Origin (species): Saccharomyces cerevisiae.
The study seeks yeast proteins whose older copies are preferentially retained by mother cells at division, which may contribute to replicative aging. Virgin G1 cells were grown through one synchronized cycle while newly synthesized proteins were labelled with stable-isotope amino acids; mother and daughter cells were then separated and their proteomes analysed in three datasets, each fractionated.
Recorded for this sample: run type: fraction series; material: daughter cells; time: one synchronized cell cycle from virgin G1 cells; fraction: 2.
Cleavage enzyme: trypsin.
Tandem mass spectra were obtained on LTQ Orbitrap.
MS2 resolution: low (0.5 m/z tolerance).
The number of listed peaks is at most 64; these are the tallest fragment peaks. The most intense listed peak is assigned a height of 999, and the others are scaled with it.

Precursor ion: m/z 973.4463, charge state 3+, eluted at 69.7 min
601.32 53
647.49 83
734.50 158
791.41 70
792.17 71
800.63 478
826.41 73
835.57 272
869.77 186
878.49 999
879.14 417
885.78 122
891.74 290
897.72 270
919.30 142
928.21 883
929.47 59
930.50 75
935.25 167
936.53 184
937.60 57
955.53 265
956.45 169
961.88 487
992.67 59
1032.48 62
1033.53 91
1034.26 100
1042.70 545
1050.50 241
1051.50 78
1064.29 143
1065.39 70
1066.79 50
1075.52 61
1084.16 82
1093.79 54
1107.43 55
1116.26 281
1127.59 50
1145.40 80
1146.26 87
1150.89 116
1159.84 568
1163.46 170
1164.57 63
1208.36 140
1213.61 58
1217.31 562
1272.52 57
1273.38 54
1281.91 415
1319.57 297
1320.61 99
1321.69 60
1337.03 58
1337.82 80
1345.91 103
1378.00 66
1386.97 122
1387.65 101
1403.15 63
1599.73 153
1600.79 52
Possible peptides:
1. IDQEDSFNDVRPDSSYNTTSSNSVIK (firm, 99%)
Theoretical neutral mass: 2917.3214 Da | Mass error: -1.5 ppm | Share of listed intensity explained: 70% | Bonds covered: 17 of 25 | Source protein: Protein SIP5 (SIP5, P40210) | Measured neutral mass: 2917.317 Da | Stretches of unproven order: F7-D9, P12-D13, S21-I25
Fragment annotation: {"y6": 647.49, "y7": 734.50, "y8": 835.57, "y9": 936.53, "y10": 1050.50, "y11": 1213.61, "y13": 1387.65, "y15": 1599.73, "y15++": 800.63, "y16++": 878.49, "y17++": 928.21, "y20++": 1116.26, "y21++": 1159.84, "y22++": 1217.31, "y23++": 1281.91, "y24++": 1345.91, "y24+++": 897.72, "y25++": 1403.15, "b5": 601.32, "b9": 1064.29, "b10": 1163.46, "b11": 1319.57, "b16++": 935.25, "b25++": 1386.97, "y10-H2O": 1032.48, "y15-H2O++": 791.41, "b10-H2O": 1145.40, "b19-H2O++": 1084.16, "b20-H2O++": 1127.59, "y19++ or b18++": 1042.70, "y9 13C": 937.60, "y10 13C": 1051.50, "b9 13C": 1065.39, "b10 13C": 1164.57, "b11 13C": 1320.61, "y15 13C": 1600.79}